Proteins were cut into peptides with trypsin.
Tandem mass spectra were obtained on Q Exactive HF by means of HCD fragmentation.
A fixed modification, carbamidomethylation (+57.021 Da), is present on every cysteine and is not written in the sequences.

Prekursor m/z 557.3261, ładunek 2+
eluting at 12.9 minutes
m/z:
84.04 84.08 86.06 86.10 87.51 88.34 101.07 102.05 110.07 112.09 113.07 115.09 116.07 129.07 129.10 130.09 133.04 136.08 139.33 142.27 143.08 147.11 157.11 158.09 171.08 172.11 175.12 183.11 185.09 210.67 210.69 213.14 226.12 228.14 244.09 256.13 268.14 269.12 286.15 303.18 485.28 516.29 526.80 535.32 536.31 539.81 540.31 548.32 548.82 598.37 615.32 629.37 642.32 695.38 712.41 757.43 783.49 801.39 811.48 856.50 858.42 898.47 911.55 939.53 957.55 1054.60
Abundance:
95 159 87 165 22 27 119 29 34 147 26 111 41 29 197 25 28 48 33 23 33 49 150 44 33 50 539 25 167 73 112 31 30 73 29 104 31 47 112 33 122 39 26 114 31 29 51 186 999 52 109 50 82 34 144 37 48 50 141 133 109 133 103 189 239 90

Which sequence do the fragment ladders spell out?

The 2+ precursor ion, m/z 557.3261, has neutral mass 1112.638 Da.

y ladder, starting at 19.018 for water plus a proton, read from the C-terminus:
y1 175.12: +156.10 = R
y2 303.18: +128.06 = Q
y4 516.29: +213.11 = a mass that would fit G + R, or N + V
y5 629.37: +113.08 = L/I
y6 757.43: +128.06 = Q
y7 856.50: +99.07 = V
y8 957.55: +101.05 = T
Difference between MH+ and the last y ion: 156.09 = R

We read the b series from the N-terminus, starting from a proton (1.007):
b? 485.28: +484.27 = residues left unassigned
b? 598.37: +113.09 = L/I
b? 712.41: +114.04 = N
b? 811.48: +99.07 = V
b? 939.53: +128.05 = Q
Going from the last b ion to the whole peptide (MH+ minus water): 156.10 = R

RTVQLNVQR matches; calculated mass 1112.641 Da. Telling L from I takes more than these masses.

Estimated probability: 99%
Labelled peaks: 175.12 [y1 +R] | 303.18 [y2 +Q] | 516.29 [y4 +NV] | 629.37 [y5 +L] | 757.43 [y6 +Q] | 856.50 [y7 +V] | 957.55 [y8 +T] | 485.28 [b4] | 598.37 [b5 +L] | 712.41 [b6 +N] | 811.48 [b7 +V] | 939.53 [b8 +Q] | 157.11 [y1-H2O] | 158.09 [y1-NH3] | 286.15 [y2-NH3] | 695.38 [b6-NH3] | 783.49 [a7] | 911.55 [a8] | 548.32 [precursor-H2O^2] | 548.82 [precursor-NH3^2] | 228.14 [VQ internal] | 84.04 [imm. Q-NH3] | 86.10 [imm. L/I] | 101.07 [imm. Q] | 112.09 [imm. R-NH3]